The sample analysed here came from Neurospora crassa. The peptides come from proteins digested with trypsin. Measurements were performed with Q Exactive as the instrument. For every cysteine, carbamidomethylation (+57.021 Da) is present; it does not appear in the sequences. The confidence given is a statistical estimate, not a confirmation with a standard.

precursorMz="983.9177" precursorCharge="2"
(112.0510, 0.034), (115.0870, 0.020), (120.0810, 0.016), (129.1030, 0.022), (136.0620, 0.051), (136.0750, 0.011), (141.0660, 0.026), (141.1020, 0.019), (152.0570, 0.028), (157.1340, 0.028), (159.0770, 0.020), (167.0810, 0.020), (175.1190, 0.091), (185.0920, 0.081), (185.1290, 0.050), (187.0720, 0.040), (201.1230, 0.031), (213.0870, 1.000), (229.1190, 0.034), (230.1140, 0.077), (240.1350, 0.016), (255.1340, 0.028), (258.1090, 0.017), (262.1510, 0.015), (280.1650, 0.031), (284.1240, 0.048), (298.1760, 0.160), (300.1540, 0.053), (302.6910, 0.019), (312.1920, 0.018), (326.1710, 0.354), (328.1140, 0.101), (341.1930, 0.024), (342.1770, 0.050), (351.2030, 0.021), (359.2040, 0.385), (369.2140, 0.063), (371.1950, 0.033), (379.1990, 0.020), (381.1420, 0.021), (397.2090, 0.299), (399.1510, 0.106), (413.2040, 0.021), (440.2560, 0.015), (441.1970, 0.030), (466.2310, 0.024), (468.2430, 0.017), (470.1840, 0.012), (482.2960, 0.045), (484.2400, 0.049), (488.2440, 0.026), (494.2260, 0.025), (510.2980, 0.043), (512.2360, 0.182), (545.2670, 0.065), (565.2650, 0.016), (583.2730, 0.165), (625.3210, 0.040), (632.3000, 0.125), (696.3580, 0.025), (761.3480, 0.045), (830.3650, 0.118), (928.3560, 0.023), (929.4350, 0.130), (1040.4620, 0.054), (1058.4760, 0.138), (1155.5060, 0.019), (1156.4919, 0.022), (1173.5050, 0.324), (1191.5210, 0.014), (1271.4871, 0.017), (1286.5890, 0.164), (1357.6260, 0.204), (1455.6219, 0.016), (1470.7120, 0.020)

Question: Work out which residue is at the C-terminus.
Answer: R, arginine.

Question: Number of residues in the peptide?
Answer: Residue count: 18.

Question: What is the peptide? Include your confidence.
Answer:
1) ADPDIAIDEVS[+79.9663]ESGEPSR 99%

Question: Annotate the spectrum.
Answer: 213.0870 -> int(DP), 359.2040 -> y3, 326.1710 -> int(PDI), 1173.5050 -> y11-98, 397.2090 -> int(PDIA), 1357.6260 -> y13-98, 512.2360 -> b5, 583.2730 -> b6, 1286.5890 -> y12-98, 1058.4760 -> y10-98, 929.4350 -> y9-98, 632.3000 -> y6, 830.3650 -> y8-98, 399.1510 -> b4, 328.1140 -> int(DPD), 175.1190 -> y1, 185.0920 -> int(PS), 545.2670 -> y5, 300.1540 -> int(DIA), 342.1770 -> y3-17, 185.1290 -> int(IA), 484.2400 -> a5, 284.1240 -> b3, 761.3480 -> y7, 625.3210 -> int(PDIAID), 187.0720 -> b2, 229.1190 -> int(DI), 201.1230 -> int(DI-28), 441.1970 -> int(DPDI), 157.1340 -> int(IA-28), 488.2440 -> y4, 494.2260 -> b5-18, 696.3580 -> b7, 341.1930 -> y3-18, 381.1420 -> b4-18, 1470.7120 -> y14-98, 159.0770 -> a2, 167.0810 -> int(PS-18), 1271.4871 -> y11, 565.2650 -> b6-18, 262.1510 -> y2